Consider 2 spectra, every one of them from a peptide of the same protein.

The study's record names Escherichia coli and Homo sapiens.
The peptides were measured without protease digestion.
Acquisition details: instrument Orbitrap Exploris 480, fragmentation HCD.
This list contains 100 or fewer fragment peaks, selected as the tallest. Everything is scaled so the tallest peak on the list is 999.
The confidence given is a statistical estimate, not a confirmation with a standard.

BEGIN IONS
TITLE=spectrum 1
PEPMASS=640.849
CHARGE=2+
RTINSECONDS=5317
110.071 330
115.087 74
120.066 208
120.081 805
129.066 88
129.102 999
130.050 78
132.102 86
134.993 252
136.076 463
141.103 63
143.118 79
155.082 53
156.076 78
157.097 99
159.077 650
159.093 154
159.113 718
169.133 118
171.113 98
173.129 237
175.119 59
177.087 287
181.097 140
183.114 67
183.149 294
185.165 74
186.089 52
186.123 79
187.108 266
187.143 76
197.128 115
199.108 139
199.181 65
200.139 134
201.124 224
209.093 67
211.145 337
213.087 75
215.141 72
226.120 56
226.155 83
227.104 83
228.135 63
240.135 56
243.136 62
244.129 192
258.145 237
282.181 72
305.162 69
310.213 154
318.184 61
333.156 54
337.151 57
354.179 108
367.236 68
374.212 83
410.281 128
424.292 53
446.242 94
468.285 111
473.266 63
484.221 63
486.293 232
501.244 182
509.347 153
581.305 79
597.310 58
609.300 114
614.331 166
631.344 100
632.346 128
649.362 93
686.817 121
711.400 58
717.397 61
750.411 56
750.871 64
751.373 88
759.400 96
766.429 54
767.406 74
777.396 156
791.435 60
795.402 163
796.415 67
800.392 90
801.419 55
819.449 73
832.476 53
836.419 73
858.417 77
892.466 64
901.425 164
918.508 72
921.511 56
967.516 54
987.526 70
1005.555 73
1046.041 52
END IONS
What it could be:
1. SVGAGFLYPLVGT - high
Explained peaks: 120.066 -> y(1); 177.087 -> y(2); 486.293 -> y(5); 649.362 -> y(6); 187.108 -> b(2); 244.129 -> b(3); 632.346 -> b(7); 795.402 -> b(8); 892.466 -> b(9); 1005.555 -> b(10); 159.077 -> y(2)-H2O; 258.145 -> y(3)-H2O; 468.285 -> y(5)-H2O; 631.344 -> y(6)-H2O; 226.120 -> b(3)-H2O; 354.179 -> b(5)-H2O; 501.244 -> b(6)-H2O; 614.331 -> b(7)-H2O; 777.396 -> b(8)-H2O; 987.526 -> b(10)-H2O; 159.113 -> a(2); 767.406 -> a(8); 186.089 -> GAG internal; 228.135 -> VGA internal; 310.213 -> PLV internal; 318.184 -> GFL internal; 333.156 -> GAGF internal; 367.236 -> PLVG internal; 120.081 -> Imm-F; 136.076 -> Imm-Y

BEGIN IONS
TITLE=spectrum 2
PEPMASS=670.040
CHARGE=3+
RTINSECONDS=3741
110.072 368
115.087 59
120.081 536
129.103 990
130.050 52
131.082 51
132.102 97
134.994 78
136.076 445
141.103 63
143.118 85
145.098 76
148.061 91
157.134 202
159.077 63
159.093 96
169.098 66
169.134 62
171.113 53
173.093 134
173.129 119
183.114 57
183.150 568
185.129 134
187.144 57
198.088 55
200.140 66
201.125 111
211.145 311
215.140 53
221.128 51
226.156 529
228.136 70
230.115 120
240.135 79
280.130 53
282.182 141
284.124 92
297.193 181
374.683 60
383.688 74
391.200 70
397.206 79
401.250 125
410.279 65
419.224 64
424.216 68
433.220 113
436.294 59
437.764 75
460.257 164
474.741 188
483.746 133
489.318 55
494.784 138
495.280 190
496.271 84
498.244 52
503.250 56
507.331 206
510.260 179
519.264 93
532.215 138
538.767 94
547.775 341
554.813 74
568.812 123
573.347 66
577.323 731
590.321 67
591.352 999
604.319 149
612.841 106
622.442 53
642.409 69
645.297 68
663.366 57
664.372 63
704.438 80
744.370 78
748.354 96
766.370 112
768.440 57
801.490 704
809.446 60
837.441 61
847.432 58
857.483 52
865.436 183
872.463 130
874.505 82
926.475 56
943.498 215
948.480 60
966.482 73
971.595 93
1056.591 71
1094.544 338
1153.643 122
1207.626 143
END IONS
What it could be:
1. KMHGGGPTVTAGLPLPKAYI - high
Explained peaks: 132.102 -> y(1); 591.352 -> y(5); 704.438 -> y(6); 801.490 -> y(7); 401.250 -> y(7)++; 971.595 -> y(9); 397.206 -> b(3); 766.370 -> b(8); 383.688 -> b(8)++; 865.436 -> b(9); 433.220 -> b(9)++; 966.482 -> b(10); 483.746 -> b(10)++; 519.264 -> b(11)++; 1094.544 -> b(12); 547.775 -> b(12)++; 1207.626 -> b(13); 604.319 -> b(13)++; 857.483 -> b(18)++; 748.354 -> b(8)-H2O; 374.683 -> b(8)-H2O++; 847.432 -> b(9)-H2O; 424.216 -> b(9)-H2O++; 948.480 -> b(10)-H2O; 474.741 -> b(10)-H2O++; 510.260 -> b(11)-H2O++; 538.767 -> b(12)-H2O++; 837.441 -> a(9); 664.372 -> prec-NH3+++; 230.115 -> TAG internal; 297.193 -> PKA internal; 410.279 -> LPKA internal; 436.294 -> PLPK internal; 460.257 -> PKAY internal; 507.331 -> PLPKA internal; 110.072 -> Imm-H; 136.076 -> Imm-Y

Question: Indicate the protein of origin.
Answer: C-1-tetrahydrofolate synthase, cytoplasmic (MTHFD1, P11586, Homo sapiens).

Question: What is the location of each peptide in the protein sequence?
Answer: KMHGGGPTVTAGLPLPKAYI (705-724), SVGAGFLYPLVGT (894-906).

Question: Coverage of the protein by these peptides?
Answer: They cover 33 of 935 residues (4%).